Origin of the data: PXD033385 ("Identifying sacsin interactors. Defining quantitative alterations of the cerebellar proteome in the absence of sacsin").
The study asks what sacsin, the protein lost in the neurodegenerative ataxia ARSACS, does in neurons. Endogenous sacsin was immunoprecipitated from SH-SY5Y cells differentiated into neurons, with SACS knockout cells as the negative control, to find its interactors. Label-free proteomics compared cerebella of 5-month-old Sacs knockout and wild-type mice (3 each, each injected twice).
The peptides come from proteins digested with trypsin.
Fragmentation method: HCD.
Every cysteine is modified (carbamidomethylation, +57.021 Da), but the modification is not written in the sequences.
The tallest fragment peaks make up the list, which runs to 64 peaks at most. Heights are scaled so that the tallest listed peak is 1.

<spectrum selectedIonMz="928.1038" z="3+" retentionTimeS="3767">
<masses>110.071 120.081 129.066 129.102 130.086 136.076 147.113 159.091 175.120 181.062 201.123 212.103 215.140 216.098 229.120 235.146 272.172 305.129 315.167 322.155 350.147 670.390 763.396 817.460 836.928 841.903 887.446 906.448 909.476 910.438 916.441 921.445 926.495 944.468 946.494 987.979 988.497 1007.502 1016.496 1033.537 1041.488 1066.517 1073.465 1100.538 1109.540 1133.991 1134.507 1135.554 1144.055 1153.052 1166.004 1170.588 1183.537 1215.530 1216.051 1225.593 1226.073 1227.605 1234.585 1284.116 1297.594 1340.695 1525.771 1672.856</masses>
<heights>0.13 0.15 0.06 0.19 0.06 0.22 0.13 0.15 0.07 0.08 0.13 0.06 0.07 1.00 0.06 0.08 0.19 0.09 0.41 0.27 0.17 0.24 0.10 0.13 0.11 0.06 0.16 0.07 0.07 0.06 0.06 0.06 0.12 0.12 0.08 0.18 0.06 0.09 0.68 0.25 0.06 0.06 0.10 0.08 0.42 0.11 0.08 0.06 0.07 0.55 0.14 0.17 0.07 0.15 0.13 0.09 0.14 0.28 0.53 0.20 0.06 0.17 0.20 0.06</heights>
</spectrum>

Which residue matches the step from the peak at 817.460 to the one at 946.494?
The gap is 129.034, which matches glutamate (E), residue mass 129.043.

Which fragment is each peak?
y1: 175.120
y2: 272.172
y6: 670.390
y7: 817.460
y8: 946.494
y9: 1033.537
y10: 1170.588
y11: 1227.605
y12: 1340.695
y14: 1525.771
y14^2+: 763.396
y15: 1672.856
y15^2+: 836.928
y16^2+: 887.446
y17^2+: 944.468
y18^2+: 987.979
y19^2+: 1016.496
y20^2+: 1109.540
y21^2+: 1153.052
y22^2+: 1234.585
y23^2+: 1284.116
b2: 216.098
b3: 315.167
y19-H2O^2+: 1007.502
y20-H2O^2+: 1100.538
y21-H2O^2+: 1144.055
y22-H2O^2+: 1225.593
y22-NH3^2+: 1226.073
internal-TV: 201.123
imm. H: 110.071
imm. F: 120.081
imm. Y: 136.076
imm. W: 159.091

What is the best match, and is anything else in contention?
SQVYSWGSNTFGQLGHSEFPTTVPR (probable)

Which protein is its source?
Alsin (Als2, Q920R0, Mus musculus), residues 572 to 596.

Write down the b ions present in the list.
b2 and b3.

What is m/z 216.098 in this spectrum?
m/z 216.098: b2, the first 2 residues (SQ), charge 1+.

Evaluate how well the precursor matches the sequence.
Theoretical m/z = 928.1122, thus error = -9.0 ppm.